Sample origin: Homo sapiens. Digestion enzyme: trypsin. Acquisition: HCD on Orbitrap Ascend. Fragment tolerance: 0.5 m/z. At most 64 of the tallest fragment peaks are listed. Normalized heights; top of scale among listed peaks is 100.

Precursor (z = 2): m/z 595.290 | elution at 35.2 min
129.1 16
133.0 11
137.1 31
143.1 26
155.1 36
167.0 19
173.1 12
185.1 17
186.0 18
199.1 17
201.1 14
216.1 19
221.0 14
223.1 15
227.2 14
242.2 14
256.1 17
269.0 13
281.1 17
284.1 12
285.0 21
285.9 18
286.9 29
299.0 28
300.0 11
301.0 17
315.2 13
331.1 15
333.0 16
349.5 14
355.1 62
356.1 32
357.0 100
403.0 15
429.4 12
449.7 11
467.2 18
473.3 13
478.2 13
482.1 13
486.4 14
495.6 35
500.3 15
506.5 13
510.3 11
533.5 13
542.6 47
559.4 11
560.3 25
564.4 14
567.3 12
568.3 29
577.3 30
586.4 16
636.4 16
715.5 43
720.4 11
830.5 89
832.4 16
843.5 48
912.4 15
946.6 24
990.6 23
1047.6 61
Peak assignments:
| m/z | ion |
|---|---|
| 155.1 | y1 |
| 467.2 | y4 |
| 568.3 | y5 |
| 715.5 | y6 |
| 830.5 | y7 |
| 990.6 | y8 |
| 495.6 | y8++ |
| 1047.6 | y9 |
| 143.1 | b2 |
| 137.1 | y1-H2O |
| 586.4 | precursor-H2O++ |
Possible peptides: {"AAGC(+57.02)DFTNVVK(+8.01)": "confident, 99%"}
Modified residues: carbamidomethylation on C4 and a heavy SILAC label on K11 | Molecular formula: C44[13C]6H80N12[15N]2O17S | Monoisotopic mass: 1188.5689 Da | Explained intensity: 28% | Bonds covered: 7 of 10 | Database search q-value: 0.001 | Protein match: 2-iminobutanoate/2-iminopropanoate deaminase (RIDA, P52758) | Residues: 68-78 | Order not shown by the fragments: N8-V10